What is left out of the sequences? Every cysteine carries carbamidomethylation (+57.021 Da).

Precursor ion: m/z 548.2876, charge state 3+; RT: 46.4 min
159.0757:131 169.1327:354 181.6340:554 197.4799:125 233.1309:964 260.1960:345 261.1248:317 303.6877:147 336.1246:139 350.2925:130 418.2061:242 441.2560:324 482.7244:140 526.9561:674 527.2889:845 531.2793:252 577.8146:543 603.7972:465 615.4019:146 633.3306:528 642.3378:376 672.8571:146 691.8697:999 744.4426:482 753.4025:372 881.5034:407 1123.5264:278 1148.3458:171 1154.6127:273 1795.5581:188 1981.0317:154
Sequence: M[Oxidation]LVESWHEELLLK
Confidence in the match: 99%
Mods: oxidation on M1; Chemical formula: C75H119N17O22S; Monoisotopic mass: 1641.8436 Da; Precursor error: -1.6 ppm; Intensity explained: 64%; Organism: Saccharomyces cerevisiae; Order not fixed by the main ion series: M1-L2, S5-W6, E9-L11, L12-K13
What each peak is: {"a2": 233.13, "y2": 260.20, "b2": 261.12, "y7²⁺": 441.26, "prec-CH4SO³⁺": 526.96, "prec-CH4SO³⁺ M+1": 527.29, "y9²⁺": 577.81, "y5": 615.40, "y10-H2O²⁺": 633.33, "y10²⁺": 642.34, "y11²⁺": 691.87, "y6": 744.44, "y7": 881.50, "y9": 1154.61}

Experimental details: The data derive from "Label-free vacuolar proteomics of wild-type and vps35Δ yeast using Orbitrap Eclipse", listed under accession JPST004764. The sample derives from Saccharomyces cerevisiae. Experimental condition: strain: BY4741; material: isolated vacuoles; genotype: wild type; time: stationary phase. The digestion used trypsin. Run on Orbitrap Eclipse, fragmented with HCD.